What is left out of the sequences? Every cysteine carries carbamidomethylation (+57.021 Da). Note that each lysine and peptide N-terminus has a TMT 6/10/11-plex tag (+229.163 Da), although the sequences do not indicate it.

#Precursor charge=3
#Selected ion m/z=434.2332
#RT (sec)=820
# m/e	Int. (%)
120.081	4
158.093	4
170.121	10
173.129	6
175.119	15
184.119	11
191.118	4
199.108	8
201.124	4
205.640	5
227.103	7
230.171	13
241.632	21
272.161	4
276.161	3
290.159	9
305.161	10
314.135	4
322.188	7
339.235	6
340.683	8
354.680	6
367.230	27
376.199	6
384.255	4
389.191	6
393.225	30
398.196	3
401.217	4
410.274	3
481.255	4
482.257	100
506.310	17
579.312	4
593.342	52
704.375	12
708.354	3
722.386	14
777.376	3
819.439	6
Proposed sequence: HDPESLAFR
How sure: 99%
Other possibilities: none
Theoretical neutral mass: 1299.6774 Da | Bond coverage: 8 of 8 | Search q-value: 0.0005 | From protein: Fibrocystin-L (CHLRE_07g340450v5, A0A2K3DKH4) | Species: Chlamydomonas reinhardtii | Observed mass: 1299.678 Da | Stretches of unproven order: none
Fragment matches:
120.081 imm. F
158.093 y1-NH3
173.129 int SL-CO
175.119 y1
184.119 b1²⁺
199.108 int PE-CO
201.124 int SL
227.103 int PE
230.171 whole tag
241.632 b2²⁺
272.161 int SLA
290.159 b3²⁺
305.161 y2-NH3
314.135 int PES
322.188 y2
339.235 a1
354.680 b4²⁺
367.230 b1
376.199 y3-NH3
389.191 b5-H2O²⁺
393.225 y3
398.196 b5²⁺
401.217 y7-H2O²⁺
481.255 b7-H2O²⁺
482.257 b2
506.310 y4
579.312 b3
593.342 y5
704.375 y6-H2O
708.354 b4
722.386 y6
777.376 b5-H2O
819.439 y7

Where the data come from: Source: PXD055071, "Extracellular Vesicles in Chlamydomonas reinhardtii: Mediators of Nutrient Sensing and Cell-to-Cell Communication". Organism of origin: Chlamydomonas reinhardtii. Experimental condition: material: extracellular vesicles from culture medium. The protein sample was treated with trypsin for digestion. The measurements used Orbitrap Fusion as the mass spectrometer and HCD for fragmentation.